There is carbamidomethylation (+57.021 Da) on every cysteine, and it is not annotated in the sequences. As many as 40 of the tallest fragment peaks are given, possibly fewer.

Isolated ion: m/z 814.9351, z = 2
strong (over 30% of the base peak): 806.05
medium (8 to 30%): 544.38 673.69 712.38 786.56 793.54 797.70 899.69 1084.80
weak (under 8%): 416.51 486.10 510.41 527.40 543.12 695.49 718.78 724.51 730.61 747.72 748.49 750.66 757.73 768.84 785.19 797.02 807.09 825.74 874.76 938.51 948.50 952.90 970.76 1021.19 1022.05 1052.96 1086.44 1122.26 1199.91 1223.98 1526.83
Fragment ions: 416.51 is y3; 486.10 is y8^2; 543.12 is y9^2; 544.38 is y4; 673.69 is y5; 712.38 is b7-18; 730.61 is b7; 750.66 is y13^2; 786.56 is y6; 806.05 is prec-18^2; 899.69 is y7; 938.51 is b9-18; 952.90 is y8-18; 970.76 is y8; 1084.80 is y9; 1199.91 is y10
What it could be:
#1 EQATDNAILEQIRK - 0.99
Calculated monoisotopic mass: 1627.8529 Da
Error: +1.7 ppm
Explained intensity: 67%
Bond coverage: 9 of 13
Precursor neutral mass: 1627.856 Da

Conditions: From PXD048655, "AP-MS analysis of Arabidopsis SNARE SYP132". Sample source (organism): Arabidopsis thaliana. The sample: material: plasma membrane fraction, GFP-trap co-immunoprecipitate. Enzyme: trypsin. Instrument: LTQ Orbitrap Elite, CID. Fragment tolerance: 0.5 m/z.